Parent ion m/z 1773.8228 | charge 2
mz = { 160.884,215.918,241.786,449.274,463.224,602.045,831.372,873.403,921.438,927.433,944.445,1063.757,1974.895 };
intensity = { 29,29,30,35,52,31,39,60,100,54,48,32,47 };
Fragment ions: {"463.224": "y5", "921.438": "y10", "1974.895": "y20", "831.372": "b8", "944.445": "b9 +L", "927.433": "b9-NH3"}
Proposed sequence: AIGQSNEMLIVIDGMPINNGNNTNDGTTAQSSGGR, 60%
Observed mass: 3545.631 Da

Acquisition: The analysed material came from Flavobacterium johnsoniae UW101. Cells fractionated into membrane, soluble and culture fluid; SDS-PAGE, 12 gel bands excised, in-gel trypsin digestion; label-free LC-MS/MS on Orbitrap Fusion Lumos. Experimental condition: strain: UW101; extract: SDS-PAGE gel bands, trypsin digest. The protease used was trypsin. Which instrument? Orbitrap Fusion Lumos.